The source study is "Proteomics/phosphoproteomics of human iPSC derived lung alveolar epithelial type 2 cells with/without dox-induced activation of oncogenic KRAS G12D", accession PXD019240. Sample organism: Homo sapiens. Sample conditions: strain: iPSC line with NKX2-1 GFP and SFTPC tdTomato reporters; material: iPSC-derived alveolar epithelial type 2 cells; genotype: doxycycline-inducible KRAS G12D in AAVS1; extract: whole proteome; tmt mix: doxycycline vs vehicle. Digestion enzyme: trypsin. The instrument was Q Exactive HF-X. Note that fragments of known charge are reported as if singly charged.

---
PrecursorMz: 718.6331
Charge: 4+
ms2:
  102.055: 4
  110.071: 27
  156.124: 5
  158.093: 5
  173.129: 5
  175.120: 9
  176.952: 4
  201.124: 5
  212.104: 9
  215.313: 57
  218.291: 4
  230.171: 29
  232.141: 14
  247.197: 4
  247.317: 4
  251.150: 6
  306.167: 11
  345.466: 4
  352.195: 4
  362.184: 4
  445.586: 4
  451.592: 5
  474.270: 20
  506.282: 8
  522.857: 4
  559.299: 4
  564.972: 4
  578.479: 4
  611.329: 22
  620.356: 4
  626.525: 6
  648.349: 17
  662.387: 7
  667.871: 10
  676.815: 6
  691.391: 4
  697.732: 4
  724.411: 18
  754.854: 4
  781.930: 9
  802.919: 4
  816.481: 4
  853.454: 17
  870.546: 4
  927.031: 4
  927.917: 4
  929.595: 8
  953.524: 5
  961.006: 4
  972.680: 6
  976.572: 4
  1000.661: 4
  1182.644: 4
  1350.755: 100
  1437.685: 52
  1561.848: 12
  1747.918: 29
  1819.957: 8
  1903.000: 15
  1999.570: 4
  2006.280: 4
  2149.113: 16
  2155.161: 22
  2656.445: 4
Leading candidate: [TMT6plex]-RK[TMT6plex]GEGYSNPNEGATVEIHLEGR
Confidence: 90%
Mods: a TMT 6/10/11-plex tag on the N-terminus and a TMT 6/10/11-plex tag on K2
Formula: C117[13C]8H201N35[15N]2O40
Monoisotopic mass: 2870.5041 Da
Precursor error: -0.3 ppm
Matched intensity: 49%
Bond coverage: 10 of 21
Source protein: Peptidyl-prolyl cis-trans isomerase FKBP5 (FKBP5, Q13451)
Protein positions: 154-175
Species: Homo sapiens
Precursor neutral mass: 2870.503 Da
Order not fixed by the main ion series: R1-E4, G5-N8, P9-N10, E11-G12, A13-V15, L19-E20
Peaks accounted for: {"y1 +R": 175.12, "y2 +G": 232.14, "y4 +LE": 474.27, "y5 +H": 611.33, "y5(2+)": 306.17, "y6 +I": 724.41, "y7 +E": 853.45, "b4": 929.60, "b8": 1350.76, "b10 +PN": 1561.85, "b12 +EG": 1747.92, "y1-17": 158.09, "int TV-28": 173.13, "int TV": 201.12, "int NP": 212.10, "int IH": 251.15, "E immonium": 102.06, "H immonium": 110.07, "cleaved tag": 230.17}